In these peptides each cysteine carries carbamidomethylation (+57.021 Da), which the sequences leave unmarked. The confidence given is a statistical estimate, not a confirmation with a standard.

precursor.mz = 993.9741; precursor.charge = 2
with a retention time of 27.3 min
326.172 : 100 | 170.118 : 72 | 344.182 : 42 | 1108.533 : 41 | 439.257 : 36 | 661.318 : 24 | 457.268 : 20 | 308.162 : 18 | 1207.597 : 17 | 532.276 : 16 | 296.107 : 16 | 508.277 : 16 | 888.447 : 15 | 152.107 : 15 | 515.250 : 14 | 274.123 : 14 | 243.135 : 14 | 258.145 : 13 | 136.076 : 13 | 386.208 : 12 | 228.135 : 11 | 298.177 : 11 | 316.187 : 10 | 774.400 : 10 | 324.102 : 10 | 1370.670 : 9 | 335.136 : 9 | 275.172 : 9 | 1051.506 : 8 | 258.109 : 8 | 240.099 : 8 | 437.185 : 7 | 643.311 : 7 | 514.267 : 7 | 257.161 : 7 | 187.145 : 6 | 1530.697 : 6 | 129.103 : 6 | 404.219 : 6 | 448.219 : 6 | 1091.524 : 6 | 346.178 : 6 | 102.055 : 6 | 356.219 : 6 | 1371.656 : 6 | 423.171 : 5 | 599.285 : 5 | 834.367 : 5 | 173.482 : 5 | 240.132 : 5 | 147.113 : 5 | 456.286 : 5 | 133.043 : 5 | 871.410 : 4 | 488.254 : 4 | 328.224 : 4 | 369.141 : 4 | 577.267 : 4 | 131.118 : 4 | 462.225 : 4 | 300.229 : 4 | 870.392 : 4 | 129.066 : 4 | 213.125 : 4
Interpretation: EK[hydroxyisobutyryl]LCYVGYNIEQEQK (prob. 90%)
Modified residues: hydroxyisobutyrylation on K2 | Elemental formula: C87H135N21O30S | Intensity explained: 74% | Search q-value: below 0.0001 | Precursor neutral mass: 1985.934 Da | Order taken from the database: E1-K2
Labelled peaks:
m/z 102.055: a1
m/z 129.103: y1-H2O
m/z 133.043: imm C(cam)
m/z 136.076: imm Y
m/z 147.113: y1
m/z 228.135: internal-NI
m/z 240.099: internal-EQ-H2O
m/z 243.135: internal-IE
m/z 257.161: y2-H2O
m/z 258.109: internal-EQ
m/z 258.145: y2-NH3
m/z 274.123: internal-LC
m/z 275.172: y2
m/z 296.107: internal-CY-CO
m/z 300.229: internal-K[hydroxyisobutyryl]L-CO
m/z 316.187: a2
m/z 324.102: internal-CY
m/z 326.172: b2-H2O
m/z 328.224: internal-K[hydroxyisobutyryl]L
m/z 335.136: internal-GYN
m/z 344.182: b2
m/z 386.208: y3-H2O
m/z 404.219: y3
m/z 423.171: internal-CYV
m/z 437.185: internal-LCY
m/z 439.257: b3-H2O
m/z 448.219: internal-GYNI
m/z 457.268: b3
m/z 488.254: internal-K[hydroxyisobutyryl]LC
m/z 514.267: y4-H2O
m/z 515.250: y4-NH3
m/z 532.276: y4
m/z 599.285: b4-H2O
m/z 643.311: y5-H2O
m/z 661.318: y5
m/z 774.400: y6
m/z 871.410: y7-NH3
m/z 888.447: y7
m/z 1051.506: y8
m/z 1108.533: y9
m/z 1207.597: y10
m/z 1370.670: y11
m/z 1530.697: y12

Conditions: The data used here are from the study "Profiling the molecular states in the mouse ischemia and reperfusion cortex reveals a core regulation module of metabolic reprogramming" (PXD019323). The sample was prepared from Mus musculus. Enzyme: trypsin. The instrument in this experiment was Q Exactive Plus; ions were fragmented by HCD.